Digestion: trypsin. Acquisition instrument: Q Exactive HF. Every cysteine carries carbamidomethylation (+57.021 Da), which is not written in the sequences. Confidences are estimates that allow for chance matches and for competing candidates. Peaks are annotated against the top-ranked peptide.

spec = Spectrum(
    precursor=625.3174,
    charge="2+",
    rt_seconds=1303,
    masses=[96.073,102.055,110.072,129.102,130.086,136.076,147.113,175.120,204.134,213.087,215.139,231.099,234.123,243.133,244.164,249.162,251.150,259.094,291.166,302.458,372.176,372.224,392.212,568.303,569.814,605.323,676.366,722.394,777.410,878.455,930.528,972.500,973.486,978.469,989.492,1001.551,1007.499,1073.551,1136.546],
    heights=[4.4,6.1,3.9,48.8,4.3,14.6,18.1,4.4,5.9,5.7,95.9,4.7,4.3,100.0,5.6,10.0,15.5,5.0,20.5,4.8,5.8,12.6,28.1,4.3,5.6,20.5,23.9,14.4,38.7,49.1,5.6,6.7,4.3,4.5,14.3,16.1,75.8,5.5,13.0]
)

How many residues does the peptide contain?
It contains 12 residues.

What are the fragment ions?
| m/z | ion |
|---|---|
| 102.06 | imm(E) |
| 129.10 | y1-18 |
| 130.09 | y1-17 |
| 147.11 | y1 |
| 204.13 | y2 |
| 213.09 | int(ET-18) |
| 215.14 | a2 |
| 231.10 | int(ET) |
| 243.13 | b2 |
| 259.09 | int(EE) |
| 291.17 | y3 |
| 372.18 | b3 |
| 392.21 | y4 |
| 605.32 | y6 |
| 676.37 | y7 |
| 777.41 | y8 |
| 878.46 | y9 |
| 989.49 | y10-18 |
| 1007.50 | y10 |
| 1136.55 | y11 |

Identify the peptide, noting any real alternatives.
LEETTANVTSGK
Reliability: secure, 99%

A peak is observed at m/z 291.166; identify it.
The ion observed at m/z 291.166 is y3. It represents the last 3 residues (SGK), charge 1+.

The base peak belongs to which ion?
The m/z 243.133 peak is b2, meaning the first 2 residues (LE), charge 1+.

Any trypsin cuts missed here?
The peptide contains none.

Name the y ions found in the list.
y1, y2, y3, y4, y6, y7, y8, y9, y10 and y11.